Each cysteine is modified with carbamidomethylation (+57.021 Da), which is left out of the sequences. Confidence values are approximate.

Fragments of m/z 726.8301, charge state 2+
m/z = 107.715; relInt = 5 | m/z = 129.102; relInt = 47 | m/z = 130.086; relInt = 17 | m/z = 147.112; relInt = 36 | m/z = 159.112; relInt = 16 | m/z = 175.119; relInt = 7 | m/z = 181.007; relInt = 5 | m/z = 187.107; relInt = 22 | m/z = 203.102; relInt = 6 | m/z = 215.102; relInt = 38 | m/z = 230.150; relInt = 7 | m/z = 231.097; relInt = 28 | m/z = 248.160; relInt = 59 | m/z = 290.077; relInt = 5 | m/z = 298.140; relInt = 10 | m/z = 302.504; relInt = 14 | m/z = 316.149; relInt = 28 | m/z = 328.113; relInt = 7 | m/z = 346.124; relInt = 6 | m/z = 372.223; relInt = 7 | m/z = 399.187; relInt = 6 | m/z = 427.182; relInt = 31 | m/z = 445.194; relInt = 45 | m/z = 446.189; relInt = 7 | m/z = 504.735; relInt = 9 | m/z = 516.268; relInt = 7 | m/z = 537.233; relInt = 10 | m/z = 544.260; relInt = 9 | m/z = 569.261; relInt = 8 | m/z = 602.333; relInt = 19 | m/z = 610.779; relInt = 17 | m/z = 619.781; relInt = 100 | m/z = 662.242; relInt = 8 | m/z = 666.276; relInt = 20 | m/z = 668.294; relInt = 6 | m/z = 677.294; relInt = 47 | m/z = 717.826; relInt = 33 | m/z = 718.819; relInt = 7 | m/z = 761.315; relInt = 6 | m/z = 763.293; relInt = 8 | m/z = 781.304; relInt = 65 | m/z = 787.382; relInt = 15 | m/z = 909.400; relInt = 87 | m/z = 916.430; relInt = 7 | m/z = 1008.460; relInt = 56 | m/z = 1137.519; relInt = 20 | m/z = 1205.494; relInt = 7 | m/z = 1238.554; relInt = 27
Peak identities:
147.112  y1 +K
248.160  y2 +T
537.233  y4 +CE
666.276  y5 +E
781.304  y6 +D
909.400  y7 +K
1008.460  y8 +V
504.735  y8++
569.261  y9++ +E
1238.554  y10 +T
619.781  y10++
677.294  y11++ +D
215.102  b2 +VD
316.149  b3 +T
445.194  b4 +E
544.260  b5 +V
787.382  b7 +KD
916.430  b8 +E
1205.494  b10 +CE
129.102  y1-H2O
130.086  y1-NH3
230.150  y2-H2O
763.293  y6-H2O
610.779  y10-H2O++
668.294  y11-H2O++
298.140  b3-H2O
427.182  b4-H2O
187.107  a2
516.268  a5
717.826  precursor-H2O++
203.102  internal-TE-CO
231.097  internal-TE
328.113  internal-DTE-H2O
346.124  internal-DTE
Call: VDTEVKDECETK (99%)
Modifications: only the fixed ones
Molecular formula: C58H97N15O26S
Calculated monoisotopic mass: 1451.6450 Da
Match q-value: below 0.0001
Source protein: Serine/threonine-protein phosphatase 4 regulatory subunit 2 (A0A7M7GIS0)
Neutral mass: 1451.646 Da
Residues whose order the peaks leave open: C9-E10

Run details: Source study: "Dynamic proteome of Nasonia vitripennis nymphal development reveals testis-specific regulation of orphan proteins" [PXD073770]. Sample source (organism): Nasonia vitripennis. Digest: trypsin. What were the spectra measured on? Q Exactive HF.